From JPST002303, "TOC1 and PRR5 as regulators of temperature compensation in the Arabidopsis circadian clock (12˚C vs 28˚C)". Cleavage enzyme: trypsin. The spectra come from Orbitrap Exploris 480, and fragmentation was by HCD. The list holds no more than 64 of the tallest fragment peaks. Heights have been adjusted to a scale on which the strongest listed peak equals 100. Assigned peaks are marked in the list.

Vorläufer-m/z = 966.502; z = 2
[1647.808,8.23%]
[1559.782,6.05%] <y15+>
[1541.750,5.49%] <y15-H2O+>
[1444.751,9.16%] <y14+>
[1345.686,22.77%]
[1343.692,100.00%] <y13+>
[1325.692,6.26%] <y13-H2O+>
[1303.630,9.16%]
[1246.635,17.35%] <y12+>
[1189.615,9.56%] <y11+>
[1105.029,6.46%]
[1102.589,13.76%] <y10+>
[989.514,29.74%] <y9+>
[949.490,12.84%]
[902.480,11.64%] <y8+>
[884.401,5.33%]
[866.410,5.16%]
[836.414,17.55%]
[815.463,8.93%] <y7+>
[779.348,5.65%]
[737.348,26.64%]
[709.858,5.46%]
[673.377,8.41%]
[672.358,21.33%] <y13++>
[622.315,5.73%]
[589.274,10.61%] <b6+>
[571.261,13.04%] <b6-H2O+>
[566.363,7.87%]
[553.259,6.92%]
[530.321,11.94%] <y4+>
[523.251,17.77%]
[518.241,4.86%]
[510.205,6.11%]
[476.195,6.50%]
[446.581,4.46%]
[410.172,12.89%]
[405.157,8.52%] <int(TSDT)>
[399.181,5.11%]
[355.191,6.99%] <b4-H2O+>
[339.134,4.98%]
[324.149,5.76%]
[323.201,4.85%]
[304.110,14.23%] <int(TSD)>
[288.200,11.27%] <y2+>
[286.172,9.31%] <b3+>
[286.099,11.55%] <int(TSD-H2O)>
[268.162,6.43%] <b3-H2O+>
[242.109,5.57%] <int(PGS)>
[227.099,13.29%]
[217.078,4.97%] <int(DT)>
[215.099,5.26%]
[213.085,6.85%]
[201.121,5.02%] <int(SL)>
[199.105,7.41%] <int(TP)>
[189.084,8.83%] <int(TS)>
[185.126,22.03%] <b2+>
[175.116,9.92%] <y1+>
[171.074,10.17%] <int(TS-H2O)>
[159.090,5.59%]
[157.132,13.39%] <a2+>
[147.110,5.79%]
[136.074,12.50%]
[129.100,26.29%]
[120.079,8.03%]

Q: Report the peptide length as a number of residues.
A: A total of 19 residues.

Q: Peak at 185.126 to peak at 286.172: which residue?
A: The gap is 101.046, which matches threonine (T), residue mass 101.048.

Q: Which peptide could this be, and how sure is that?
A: {"ALTSDTPGSLSSGLDELLR": "99%"}

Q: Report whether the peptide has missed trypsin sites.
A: No, none.

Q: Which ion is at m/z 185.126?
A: The m/z 185.126 peak is b2+, meaning the first 2 residues (AL), charge 1+.

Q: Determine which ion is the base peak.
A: The ion observed at m/z 1343.692 is y13+. It represents the last 13 residues (PGSLSSGLDELLR), charge 1+.